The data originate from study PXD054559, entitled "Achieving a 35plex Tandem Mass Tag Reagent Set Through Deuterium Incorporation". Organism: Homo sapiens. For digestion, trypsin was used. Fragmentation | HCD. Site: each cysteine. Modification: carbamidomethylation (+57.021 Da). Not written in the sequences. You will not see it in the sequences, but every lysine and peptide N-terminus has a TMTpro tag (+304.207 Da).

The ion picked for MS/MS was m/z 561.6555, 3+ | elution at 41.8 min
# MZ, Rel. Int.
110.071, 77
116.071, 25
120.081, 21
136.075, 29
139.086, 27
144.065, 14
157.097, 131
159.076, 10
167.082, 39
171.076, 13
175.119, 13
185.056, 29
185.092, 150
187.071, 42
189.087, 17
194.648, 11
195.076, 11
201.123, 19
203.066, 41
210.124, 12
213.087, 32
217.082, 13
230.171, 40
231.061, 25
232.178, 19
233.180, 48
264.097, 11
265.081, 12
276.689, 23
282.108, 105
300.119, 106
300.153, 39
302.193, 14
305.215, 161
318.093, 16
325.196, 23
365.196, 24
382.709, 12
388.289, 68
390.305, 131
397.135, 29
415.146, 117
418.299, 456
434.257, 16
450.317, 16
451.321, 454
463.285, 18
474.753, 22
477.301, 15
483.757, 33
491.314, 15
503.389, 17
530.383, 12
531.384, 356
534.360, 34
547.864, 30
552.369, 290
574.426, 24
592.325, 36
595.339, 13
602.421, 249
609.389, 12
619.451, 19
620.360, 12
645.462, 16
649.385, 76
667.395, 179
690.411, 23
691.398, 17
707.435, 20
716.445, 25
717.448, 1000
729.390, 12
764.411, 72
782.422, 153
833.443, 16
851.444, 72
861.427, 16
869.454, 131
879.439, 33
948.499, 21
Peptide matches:
* ILADPSDDTK 0.99
Formula: C61[13C]14H125N13[15N]4O25 | Theoretical neutral mass: 1681.9384 Da | Precursor mass error: +3.7 ppm | Matched intensity: 84% | Bonds covered: 9 of 9 | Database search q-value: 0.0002 | Measured neutral mass: 1681.945 Da
Labelled peaks: 451.32 (y1 +K); 552.37 (y2 +T); 276.69 (y2++); 667.40 (y3 +D); 782.42 (y4 +D); 869.45 (y5 +S); 483.76 (y6++ +P); 418.30 (b1 +I); 531.38 (b2 +L); 602.42 (b3 +A); 717.45 (b4 +D); 534.36 (y2-H2O); 649.39 (y3-H2O); 325.20 (y3-H2O++); 764.41 (y4-H2O); 382.71 (y4-H2O++); 851.44 (y5-H2O); 948.50 (y6-H2O); 474.75 (y6-H2O++); 390.31 (a1); 503.39 (a2); 574.43 (a3); 157.10 (PS-CO internal); 159.08 (AD-CO internal); 167.08 (PS-H2O internal); 185.06 (SD-H2O internal); 185.09 (PS internal); 187.07 (AD internal); 189.09 (DT-CO internal); 203.07 (SD internal); 213.09 (DP internal); 217.08 (DT internal); 231.06 (DD internal); 282.11 (DPS-H2O internal); 300.12 (DPS internal); 300.15 (LAD internal); 318.09 (SDD internal); 415.15 (DPSD internal); 305.22 (tag ion)